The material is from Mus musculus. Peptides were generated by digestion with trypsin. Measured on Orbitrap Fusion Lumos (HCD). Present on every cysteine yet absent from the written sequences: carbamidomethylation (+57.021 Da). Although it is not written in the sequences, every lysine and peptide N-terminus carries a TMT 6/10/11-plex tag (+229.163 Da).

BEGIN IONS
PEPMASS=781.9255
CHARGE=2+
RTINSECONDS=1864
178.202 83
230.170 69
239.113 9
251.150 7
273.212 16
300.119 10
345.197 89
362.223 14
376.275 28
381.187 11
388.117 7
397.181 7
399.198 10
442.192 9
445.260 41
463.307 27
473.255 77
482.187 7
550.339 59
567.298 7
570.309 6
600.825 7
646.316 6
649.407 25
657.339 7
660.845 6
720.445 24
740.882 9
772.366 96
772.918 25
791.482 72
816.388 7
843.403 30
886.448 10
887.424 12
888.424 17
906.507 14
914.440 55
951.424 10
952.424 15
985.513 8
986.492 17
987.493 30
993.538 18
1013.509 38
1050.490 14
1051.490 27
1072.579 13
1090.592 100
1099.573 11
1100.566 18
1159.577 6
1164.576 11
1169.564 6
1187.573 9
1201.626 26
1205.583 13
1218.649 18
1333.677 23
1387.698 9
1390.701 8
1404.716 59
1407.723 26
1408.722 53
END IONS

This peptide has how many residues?
It contains 11 residues.

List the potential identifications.
DQPSDAAVSSK (prob. 0.99)

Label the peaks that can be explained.
tag ion at 230.170, int(PSD) at 300.119, b1 at 345.197, y1 at 376.275, int(PSDAA) at 442.192, a2 at 445.260, y2 at 463.307, b2 at 473.255, y3 at 550.339, b3 at 570.309, y10-H2O++ at 600.825, y4 at 649.407, b4 at 657.339, y5 at 720.445, b5 at 772.366, parent-H2O++ at 772.918, y6 at 791.482, b6 at 843.403, a7 at 886.448, y7 at 906.507, b7 at 914.440, a8 at 985.513, y8 at 993.538, b8 at 1013.509, y9-H2O at 1072.579, y9 at 1090.592, a10 at 1159.577, b10-H2O at 1169.564, b10 at 1187.573, y10-NH3 at 1201.626, y10 at 1218.649